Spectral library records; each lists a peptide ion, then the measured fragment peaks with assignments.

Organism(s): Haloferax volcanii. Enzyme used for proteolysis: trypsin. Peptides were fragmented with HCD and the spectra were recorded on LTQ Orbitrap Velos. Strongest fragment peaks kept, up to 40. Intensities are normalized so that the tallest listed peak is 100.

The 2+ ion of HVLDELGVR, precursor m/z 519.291
110.071 100 imm H
112.087 2 imm R-NH3
115.086 2
120.081 10
129.102 3 internal GV-CO
138.066 6
157.098 1 internal GV
158.092 6 y_1-NH3
164.118 21
175.119 18 y_1
192.113 5
209.140 82 a_2
219.149 4
229.118 5 internal LD
237.135 27 b_2
245.077 4 internal DE
246.156 2
257.161 3 y_2-NH3
300.155 2 internal ELG
314.182 7 y_3-NH3
328.187 3 internal VLD
331.210 4 y_3
332.208 9 b_3-H2O
350.219 2 b_3
358.161 10 internal LDE
415.183 5 internal DELG
427.267 4 y_4-NH3
444.293 13 y_4
457.231 3 internal VLDE
528.265 2
555.325 2 y_5-H2O
573.336 29 y_5
594.287 2 b_5
627.344 1
671.330 2 y_6-NH3
688.363 15 y_6
784.426 2 y_7-NH3
789.375 5
801.448 63 y_7
900.516 35 y_8
Conf.: 99%